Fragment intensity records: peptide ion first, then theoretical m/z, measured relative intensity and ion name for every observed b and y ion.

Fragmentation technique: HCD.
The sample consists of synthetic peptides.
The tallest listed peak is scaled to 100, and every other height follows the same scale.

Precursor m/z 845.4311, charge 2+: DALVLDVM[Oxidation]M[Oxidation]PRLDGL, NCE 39
132.102=1 [y1]; 187.071=67 [b2]; 189.123=1 [y2]; 300.155=100 [b3]; 304.150=2 [y3]; 399.224=13 [b4]; 417.234=2 [y4]; 573.336=1 [y5]
627.335=7 [b6]; 670.388=22 [y6]; 726.403=2 [b7]; 817.424=8 [y7]; 873.439=1 [b8]; 964.459=3 [y8]; 1063.527=2 [y9]; 1178.554=4 [y10]
1291.638=2 [y11]

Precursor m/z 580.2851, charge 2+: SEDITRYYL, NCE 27
132.102=10 [y1]; 217.082=37 [b2]; 295.165=10 [y2]; 332.109=35 [b3]; 351.674=5 [b6^2+]; 433.206=2 [b7^2+]; 445.193=2 [b4]; 458.229=1 [y3]
514.738=1 [b8^2+]; 546.241=1 [b5]; 614.330=9 [y4]; 702.342=15 [b6]; 715.377=54 [y5]; 828.461=25 [y6]; 865.405=28 [b7]; 943.488=100 [y7]
1028.468=17 [b8]; 1072.531=2 [y8]

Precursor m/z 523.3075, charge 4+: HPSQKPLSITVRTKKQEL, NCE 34
132.102=53 [y1]; 235.119=100 [b2]; 261.145=5 [y2]; 322.151=13 [b3]; 338.182=18 [b6^2+]; 389.203=7 [y3]; 394.724=6 [b7^2+]; 450.210=12 [b4]
504.975=39 [y13^3+]; 551.833=15 [y9^2+]; 578.305=11 [b5]; 608.375=27 [y10^2+]; 619.370=10 [y16^3+]; 651.721=57 [y17^3+]; 651.891=82 [y11^2+]; 708.433=44 [y12^2+]
756.959=91 [y13^2+]; 821.007=12 [y14^2+]; 928.552=11 [y16^2+]; 1102.658=9 [y9]; 1302.774=8 [y11]

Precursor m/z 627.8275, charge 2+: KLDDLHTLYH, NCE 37
156.077=100 [y1]; 319.140=16 [y2]; 357.213=4 [b3]; 361.695=2 [b6^2+]; 412.219=2 [b7^2+]; 432.224=4 [y3]; 472.240=3 [b4]; 533.272=5 [y4]
585.324=3 [b5]; 670.331=4 [y5]; 722.383=4 [b6]; 783.415=3 [y6]; 823.431=3 [b7]; 898.442=2 [y7]; 936.515=3 [b8]

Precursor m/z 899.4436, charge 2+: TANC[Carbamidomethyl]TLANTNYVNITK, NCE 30
147.113=4 [y1]; 173.092=13 [b2]; 248.160=30 [y2]; 287.135=23 [b3]; 361.245=12 [y3]; 447.166=13 [b4]; 475.287=41 [y4]; 574.356=18 [y5]
661.297=4 [b6]; 732.334=3 [b7]; 737.419=14 [y6]; 813.401=7 [y14^2+]; 851.462=14 [y7]; 952.510=37 [y8]; 1066.553=75 [y9]; 1137.590=100 [y10]
1250.674=48 [y11]; 1351.722=38 [y12]; 1511.752=13 [y13]

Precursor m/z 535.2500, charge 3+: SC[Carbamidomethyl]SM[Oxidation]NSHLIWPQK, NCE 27
147.113=10 [y1]; 248.070=19 [b2]; 372.224=26 [y3]; 558.303=15 [y4]; 561.806=3 [y9^2+]; 635.324=14 [y10^2+]; 671.388=11 [y5]; 678.840=100 [y11^2+]
758.855=8 [y12^2+]; 784.472=8 [y6]; 921.531=2 [y7]

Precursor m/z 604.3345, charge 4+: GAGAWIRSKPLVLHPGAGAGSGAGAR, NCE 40
129.066=45 [b2]; 175.119=41 [y1]; 186.087=46 [b3]; 257.124=14 [b4]; 303.178=17 [y3]; 374.215=12 [y4]; 416.207=3 [y11^2+]; 431.236=28 [y5]
443.204=4 [b5]; 464.733=31 [y12^2+]; 496.293=3 [b14^3+]; 512.788=4 [b10^2+]; 518.268=16 [y6]; 533.263=9 [y13^2+]; 575.290=40 [y7]; 590.337=3 [b18^3+]
639.339=4 [y15^2+]; 646.327=12 [y8]; 703.348=35 [y9]; 712.389=4 [b7]; 743.936=6 [b14^2+]; 762.757=5 [y24^3+]; 774.385=23 [y10]; 792.462=4 [b15^2+]
831.407=36 [y11]; 927.516=13 [b9]; 928.460=100 [y12]; 1065.518=6 [y13]

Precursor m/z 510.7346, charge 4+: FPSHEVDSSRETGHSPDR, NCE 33
175.119=53 [y1]; 194.103=8 [y3^2+]; 235.113=2 [b4^2+]; 237.619=9 [y4^2+]; 245.128=17 [b2]; 290.146=6 [y2]; 306.148=7 [y5^2+]; 385.183=5 [y7^2+]
387.199=67 [y3]; 410.194=20 [y11^3+]; 449.704=11 [y8^2+]; 469.219=6 [b4]; 474.231=100 [y4]; 477.216=4 [b13^3+]; 481.559=5 [y13^3+]; 522.903=5 [b14^3+]
551.913=7 [b15^3+]; 570.259=56 [y15^3+]; 571.271=18 [y10^2+]; 584.264=5 [b16^3+]; 598.262=9 [b5]; 599.270=50 [y16^3+]; 614.787=24 [y11^2+]; 631.621=37 [y17^3+]
636.286=9 [b11^2+]; 668.311=5 [y6]; 672.300=28 [y12^2+]; 715.321=29 [b13^2+]; 721.835=34 [y13^2+]; 786.356=58 [y14^2+]; 812.357=7 [b7]; 854.885=5 [y15^2+]
898.401=4 [y8]

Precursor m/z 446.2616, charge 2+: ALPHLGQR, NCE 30
175.119=3 [y1]; 185.128=6 [b2]; 282.181=1 [b3]; 303.178=1 [y2]; 305.675=49 [y5^2+]; 354.201=100 [y6^2+]; 360.199=18 [y3]; 410.743=2 [y7^2+]
419.240=1 [b4]; 473.283=41 [y4]; 532.324=1 [b5]; 610.342=20 [y5]; 707.395=47 [y6]

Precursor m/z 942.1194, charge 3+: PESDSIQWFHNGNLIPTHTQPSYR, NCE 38
175.119=11 [y1]; 227.103=40 [b2]; 314.135=15 [b3]; 338.182=3 [y2]; 376.190=1 [y6^2+]; 425.214=2 [y3]; 429.162=22 [b4]; 444.720=8 [y7^2+]
495.244=5 [y8^2+]; 516.194=12 [b5]; 522.267=34 [y4]; 543.770=6 [y9^2+]; 614.275=2 [b10^2+]; 629.278=4 [b6]; 650.326=12 [y5]; 671.297=2 [b11^2+]
699.807=1 [b12^2+]; 751.373=26 [y6]; 756.829=6 [b13^2+]; 757.336=12 [b7]; 813.371=1 [b14^2+]; 867.937=2 [y15^2+]; 888.432=12 [y7]; 943.416=3 [b8]
989.480=9 [y8]; 1086.533=100 [y9]; 1090.484=2 [b9]; 1199.617=9 [y10]; 1227.543=2 [b10]; 1312.701=4 [y11]; 1426.744=2 [y12]; 1483.765=6 [y13]
1512.650=2 [b13]; 1597.808=5 [y14]; 1625.734=2 [b14]; 1734.867=2 [y15]

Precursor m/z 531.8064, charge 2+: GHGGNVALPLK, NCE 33
147.113=35 [y1]; 195.088=85 [b2]; 252.109=12 [b3]; 260.197=11 [y2]; 297.143=5 [b7^2+]; 309.131=3 [b4]; 353.685=4 [b8^2+]; 357.250=100 [y3]
402.212=3 [b9^2+]; 423.173=3 [b5]; 470.334=9 [y4]; 503.296=17 [y10^2+]; 522.242=10 [b6]; 541.371=5 [y5]; 593.279=20 [b7]; 640.439=2 [y6]
706.363=31 [b8]; 754.482=1 [y7]; 803.416=2 [b9]; 811.504=5 [y8]; 868.525=39 [y9]; 916.500=3 [b10]